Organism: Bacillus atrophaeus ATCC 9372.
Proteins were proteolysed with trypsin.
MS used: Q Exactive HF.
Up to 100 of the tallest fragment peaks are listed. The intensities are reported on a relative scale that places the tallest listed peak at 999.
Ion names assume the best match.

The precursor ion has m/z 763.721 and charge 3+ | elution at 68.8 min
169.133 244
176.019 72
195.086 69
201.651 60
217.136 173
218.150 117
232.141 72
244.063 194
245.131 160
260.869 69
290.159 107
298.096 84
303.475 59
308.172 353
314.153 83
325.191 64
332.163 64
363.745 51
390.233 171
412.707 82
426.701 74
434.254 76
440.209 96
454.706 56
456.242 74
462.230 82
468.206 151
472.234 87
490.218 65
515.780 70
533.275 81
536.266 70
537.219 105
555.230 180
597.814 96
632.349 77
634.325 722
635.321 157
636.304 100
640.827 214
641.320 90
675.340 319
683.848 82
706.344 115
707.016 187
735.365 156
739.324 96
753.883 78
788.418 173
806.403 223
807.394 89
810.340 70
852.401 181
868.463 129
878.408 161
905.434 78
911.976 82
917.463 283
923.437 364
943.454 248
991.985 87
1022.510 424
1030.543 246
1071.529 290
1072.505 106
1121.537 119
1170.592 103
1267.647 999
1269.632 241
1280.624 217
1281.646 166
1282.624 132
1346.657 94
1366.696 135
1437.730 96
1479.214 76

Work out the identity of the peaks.
218.15 y2, 390.23 y4, 636.30 y6, 735.37 y7, 806.40 y8, 943.45 y9, 472.23 y9²⁺, 1071.53 y11, 536.27 y11²⁺, 1170.59 y12, 1267.65 y13, 634.33 y13²⁺, 1366.70 y14, 683.85 y14²⁺, 1437.73 y15, 707.02 y21³⁺, 308.17 b3, 468.21 b4, 555.23 b5, 739.32 b7, 852.40 b8, 426.70 b8²⁺, 923.44 b9, 462.23 b9²⁺, 1022.51 b10, 675.34 y14-NH3²⁺, 290.16 b3-H2O, 537.22 b5-H2O, 905.43 b9-H2O, 991.99 b20-H2O²⁺, 440.21 a4, 195.09 int(GH), 298.10 int(HC[Carbamidomethyl])

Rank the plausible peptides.
1) IGHC[Carbamidomethyl]SPSIAVPVGAHAVMDTAAK, 99%